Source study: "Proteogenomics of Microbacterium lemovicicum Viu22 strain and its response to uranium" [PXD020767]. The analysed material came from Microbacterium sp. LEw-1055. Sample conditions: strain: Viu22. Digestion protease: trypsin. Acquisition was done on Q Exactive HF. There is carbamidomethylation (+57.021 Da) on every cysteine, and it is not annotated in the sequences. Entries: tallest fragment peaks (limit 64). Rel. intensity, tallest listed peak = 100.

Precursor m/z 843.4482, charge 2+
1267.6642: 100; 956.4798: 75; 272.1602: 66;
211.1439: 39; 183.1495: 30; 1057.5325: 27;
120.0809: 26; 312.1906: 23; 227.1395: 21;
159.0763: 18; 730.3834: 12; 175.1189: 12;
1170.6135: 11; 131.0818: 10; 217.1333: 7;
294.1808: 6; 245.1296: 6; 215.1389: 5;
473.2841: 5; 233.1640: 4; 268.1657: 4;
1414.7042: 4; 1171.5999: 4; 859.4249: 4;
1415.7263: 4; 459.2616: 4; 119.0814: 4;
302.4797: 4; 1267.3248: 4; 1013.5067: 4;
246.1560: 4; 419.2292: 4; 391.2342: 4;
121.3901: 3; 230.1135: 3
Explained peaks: 120.0809 imm(F) | 131.0818 a2 | 159.0763 b2 | 175.1189 y1 | 183.1495 PL-28 internal | 211.1439 PL internal | 215.1389 LT internal | 217.1333 FP-28 internal | 245.1296 FP internal | 246.1560 y2 | 272.1602 b3 | 294.1808 PLT-18 internal | 312.1906 PLT internal | 391.2342 a4 | 419.2292 b4 | 459.2616 FPLT internal | 473.2841 y4 | 730.3834 y6 | 859.4249 y7 | 956.4798 y8 | 1057.5325 y9 | 1170.6135 y10 | 1267.6642 y11
Likeliest peptide: SAIFPLTPEQEQVAR
Assignment confidence: near certain, 99%
Mods: none
Formula: C75H120N20O24
Monoisotopic mass: 1684.8784 Da
Error: +2.0 ppm
Intensity explained: 89%
Cleavages seen: 11 of 14
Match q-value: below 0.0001
Order not fixed by the main ion series: S1-A2, Q10-E11, Q12-V13